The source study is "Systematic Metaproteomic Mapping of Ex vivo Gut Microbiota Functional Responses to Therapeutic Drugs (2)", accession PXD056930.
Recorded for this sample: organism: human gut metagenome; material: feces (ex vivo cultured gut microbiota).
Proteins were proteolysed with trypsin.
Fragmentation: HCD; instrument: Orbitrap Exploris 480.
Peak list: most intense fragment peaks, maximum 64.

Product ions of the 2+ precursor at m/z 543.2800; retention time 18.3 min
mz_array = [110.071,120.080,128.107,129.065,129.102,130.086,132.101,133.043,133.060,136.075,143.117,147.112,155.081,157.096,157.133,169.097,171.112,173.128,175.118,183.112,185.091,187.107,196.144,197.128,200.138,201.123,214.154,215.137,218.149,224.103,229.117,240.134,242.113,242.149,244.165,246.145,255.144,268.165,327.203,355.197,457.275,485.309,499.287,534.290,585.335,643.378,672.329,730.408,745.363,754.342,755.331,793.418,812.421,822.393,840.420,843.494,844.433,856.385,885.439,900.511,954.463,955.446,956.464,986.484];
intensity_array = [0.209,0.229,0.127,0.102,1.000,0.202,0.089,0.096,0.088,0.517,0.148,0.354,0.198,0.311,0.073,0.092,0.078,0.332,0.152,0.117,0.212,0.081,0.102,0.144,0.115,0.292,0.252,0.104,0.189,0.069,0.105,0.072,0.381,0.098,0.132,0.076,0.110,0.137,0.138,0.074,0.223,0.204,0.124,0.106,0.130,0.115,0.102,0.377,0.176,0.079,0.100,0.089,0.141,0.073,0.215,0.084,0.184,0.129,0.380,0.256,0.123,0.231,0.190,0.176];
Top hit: VTAERDPANL
How sure: 99%
Next best: nothing close
Modifications: none
Precursor mass error: -5.4 ppm
Explained intensity: 20%
Cleavages seen: 5 of 9
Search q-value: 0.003
Observed mass: 1084.545 Da
Termini: one end was not made by the enzyme
Residues the ladder does not order: A3-D6, P7-A8
Assigned peaks: 132.101 = y1; 246.145 = y2; 885.439 = y8; 986.484 = y9; 201.123 = b2; 672.329 = b6; 840.420 = b8; 954.463 = b9; 229.117 = y2-NH3; 183.112 = b2-H2O; 173.128 = a2; 244.165 = a3; 812.421 = a8